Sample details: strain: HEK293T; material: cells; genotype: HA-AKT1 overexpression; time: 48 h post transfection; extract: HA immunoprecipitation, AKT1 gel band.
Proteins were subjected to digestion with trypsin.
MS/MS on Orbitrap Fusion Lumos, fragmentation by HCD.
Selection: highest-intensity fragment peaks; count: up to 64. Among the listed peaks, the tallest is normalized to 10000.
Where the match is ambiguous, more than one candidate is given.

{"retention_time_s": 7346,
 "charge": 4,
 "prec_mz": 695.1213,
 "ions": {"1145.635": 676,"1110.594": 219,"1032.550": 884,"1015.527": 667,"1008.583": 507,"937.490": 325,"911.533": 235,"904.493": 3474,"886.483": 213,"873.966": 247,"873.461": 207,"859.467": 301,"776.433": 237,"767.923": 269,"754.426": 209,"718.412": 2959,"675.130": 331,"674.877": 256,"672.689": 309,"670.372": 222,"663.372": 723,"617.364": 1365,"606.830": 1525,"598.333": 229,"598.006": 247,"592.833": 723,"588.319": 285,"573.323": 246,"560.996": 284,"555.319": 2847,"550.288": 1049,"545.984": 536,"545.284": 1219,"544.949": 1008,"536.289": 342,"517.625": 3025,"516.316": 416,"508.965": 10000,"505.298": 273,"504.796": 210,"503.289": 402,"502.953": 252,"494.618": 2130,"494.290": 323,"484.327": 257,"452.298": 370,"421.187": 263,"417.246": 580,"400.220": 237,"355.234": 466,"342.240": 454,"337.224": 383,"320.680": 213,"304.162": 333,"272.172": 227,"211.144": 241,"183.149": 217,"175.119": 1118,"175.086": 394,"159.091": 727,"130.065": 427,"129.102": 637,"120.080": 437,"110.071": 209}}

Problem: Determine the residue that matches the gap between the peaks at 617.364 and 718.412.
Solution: Here the gap is 101.048, a match for threonine (T) with its residue mass of 101.048.

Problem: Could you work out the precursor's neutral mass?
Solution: Taking the proton mass 1.00728 off the m/z and then multiplying by 4 gives 2776.456 Da.

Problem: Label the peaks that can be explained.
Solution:
ion	m/z
y1 +R	175.12
y2 +E	304.16
y3 +I	417.25
y4 +V	516.32
y5 +T	617.36
y6 +T	718.41
y7 +W	904.49
y8 +Q	1032.55
y9 +L	1145.64
y9++	573.32
b5++	320.68
b9++	550.29
b10++ +I	606.83
b11++ +I	663.37
b12+++ +R	494.62
b13+++ +C[Trioxidation]	544.95
b14++ +L	873.46
b15++ +Q	937.49
y3-NH3	400.22
y7-H2O	886.48
y8-NH3	1015.53
int. IRC[Trioxidation]	421.19
imm. F	120.08
imm. W	159.09
b13+++ iso1	545.28
b14++ iso1	873.97

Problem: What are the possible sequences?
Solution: TERPRPNTFIIRC[Trioxidation]LQWTTVIER
Conf.: 0.85

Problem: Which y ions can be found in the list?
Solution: y1, y2, y3, y4, y5, y6, y7, y8 and y9.